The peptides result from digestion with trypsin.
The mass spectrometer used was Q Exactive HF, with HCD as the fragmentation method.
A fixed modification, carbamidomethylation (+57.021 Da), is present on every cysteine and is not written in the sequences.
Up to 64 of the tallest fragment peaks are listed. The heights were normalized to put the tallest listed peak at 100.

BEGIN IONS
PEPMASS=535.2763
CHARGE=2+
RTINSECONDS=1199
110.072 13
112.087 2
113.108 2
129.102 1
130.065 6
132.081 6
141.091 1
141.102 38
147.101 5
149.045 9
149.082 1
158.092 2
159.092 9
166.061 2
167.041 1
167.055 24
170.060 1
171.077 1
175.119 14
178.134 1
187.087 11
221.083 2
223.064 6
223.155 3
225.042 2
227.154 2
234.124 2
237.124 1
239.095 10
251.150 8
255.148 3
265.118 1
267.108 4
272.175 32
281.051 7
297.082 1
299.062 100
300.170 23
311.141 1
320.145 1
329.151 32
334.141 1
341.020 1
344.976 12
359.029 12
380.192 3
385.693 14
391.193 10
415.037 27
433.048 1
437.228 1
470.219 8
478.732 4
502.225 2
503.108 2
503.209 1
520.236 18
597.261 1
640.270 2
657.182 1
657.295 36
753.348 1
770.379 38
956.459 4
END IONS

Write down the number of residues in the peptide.
A total of 8 residues.

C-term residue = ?
Arginine (R)

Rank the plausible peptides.
LWLHESER
Confidence: 99%

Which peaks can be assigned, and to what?
y6 (770.379); y5 (657.295); y5++ (329.151); a2 (272.175); b2 (300.170); y4 (520.236); y1 (175.119); y6++ (385.693); imm. H (110.072); y3 (391.193); imm. W (159.092); internal-LH (251.150); y7-NH3++ (470.219); y7++ (478.732); y7 (956.459); internal-HE (267.108); internal-LHE (380.192); internal-LH-CO (223.155); y5-NH3 (640.270); imm. R-NH3 (112.087); y1-NH3 (158.092); y4-H2O (502.225); internal-WLH (437.228); y6-NH3 (753.348); y5-H2O++ (320.145); y4-NH3 (503.209)

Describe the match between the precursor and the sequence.
We calculate m/z 535.2749, so the error is +2.6 ppm.